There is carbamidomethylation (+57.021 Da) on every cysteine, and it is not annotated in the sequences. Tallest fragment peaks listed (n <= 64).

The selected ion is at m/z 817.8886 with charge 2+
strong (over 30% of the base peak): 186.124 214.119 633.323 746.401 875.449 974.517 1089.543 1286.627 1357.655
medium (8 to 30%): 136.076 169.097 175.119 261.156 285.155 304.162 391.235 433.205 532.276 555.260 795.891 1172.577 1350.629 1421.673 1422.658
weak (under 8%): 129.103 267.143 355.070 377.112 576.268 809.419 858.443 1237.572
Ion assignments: {"y1": 175.119, "y2": 304.162, "y3": 433.205, "y4": 532.276, "y5": 633.323, "y6": 746.401, "y7": 875.449, "y8": 974.517, "y9": 1089.543, "y11": 1350.629, "y12": 1421.673, "b2": 214.119, "b3": 285.155, "y10-CH4SO": 1172.577, "y11-CH4SO": 1286.627, "y12-CH4SO": 1357.655, "b3-H2O": 267.143, "a2": 186.124, "int NM(+15.99)D": 377.112}
Call: NVANM(+15.99)DVELTVEER
Posterior probability: 99%
Calculated monoisotopic mass: 1633.7618 Da; Intensity explained: 86%; Protein match: 14-3-3 protein 9 (TFT9, P93214); Measured neutral mass: 1633.763 Da

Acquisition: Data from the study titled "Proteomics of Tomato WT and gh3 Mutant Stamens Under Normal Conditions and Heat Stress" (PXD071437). The biological source of the sample is Solanum lycopersicum. Digestion protease: trypsin. Which instrument? Q Exactive.